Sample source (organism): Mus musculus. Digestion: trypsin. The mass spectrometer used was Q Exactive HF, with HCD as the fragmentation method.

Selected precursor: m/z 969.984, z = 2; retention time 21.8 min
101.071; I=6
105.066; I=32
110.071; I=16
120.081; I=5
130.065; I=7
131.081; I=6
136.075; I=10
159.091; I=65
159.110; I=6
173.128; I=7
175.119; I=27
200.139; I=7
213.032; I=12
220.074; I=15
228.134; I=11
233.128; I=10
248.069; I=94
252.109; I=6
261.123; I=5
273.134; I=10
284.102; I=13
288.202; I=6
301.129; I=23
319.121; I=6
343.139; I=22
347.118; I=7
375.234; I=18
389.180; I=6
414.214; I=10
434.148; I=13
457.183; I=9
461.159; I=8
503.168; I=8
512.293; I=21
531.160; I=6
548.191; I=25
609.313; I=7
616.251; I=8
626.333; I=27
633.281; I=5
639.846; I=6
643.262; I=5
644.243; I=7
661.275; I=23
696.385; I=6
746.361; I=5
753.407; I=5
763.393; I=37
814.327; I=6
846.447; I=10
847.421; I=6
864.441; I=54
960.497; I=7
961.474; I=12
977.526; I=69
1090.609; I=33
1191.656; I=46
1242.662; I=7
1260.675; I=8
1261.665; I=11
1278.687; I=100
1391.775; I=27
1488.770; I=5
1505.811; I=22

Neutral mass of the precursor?
The calculation (m/z − 1.00728) × 2 returns 1937.953 Da.

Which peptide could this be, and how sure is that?
- SC[Carbamidomethyl]WNLSTILTHNHSLR [99%]

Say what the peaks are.
110.071 [imm(H)], 159.091 [imm(W)], 175.119 [y1], 200.139 [internal-NL-CO], 220.074 [a2], 228.134 [internal-NL], 248.069 [b2], 252.109 [internal-HN], 273.134 [internal-WN-CO], 288.202 [y2], 301.129 [internal-WN], 319.121 [internal-C[Carbamidomethyl]W-CO], 347.118 [internal-C[Carbamidomethyl]W], 375.234 [y3], 414.214 [internal-WNL], 434.148 [b3], 461.159 [internal-C[Carbamidomethyl]WN], 512.293 [y4], 531.160 [b4-NH3], 548.191 [b4], 609.313 [y5-NH3], 626.333 [y5], 633.281 [a5], 639.846 [y11^2], 643.262 [b5-H2O], 644.243 [b5-NH3], 661.275 [b5], 696.385 [y12^2], 746.361 [y6-NH3], 753.407 [y13^2], 763.393 [y6], 846.447 [y14^2], 847.421 [y7-NH3], 864.441 [y7], 960.497 [y8-NH3], 961.474 [precursor-NH3^2], 977.526 [y8], 1090.609 [y9], 1191.656 [y10], 1260.675 [y11-H2O], 1261.665 [y11-NH3], 1278.687 [y11], 1391.775 [y12], 1505.811 [y13]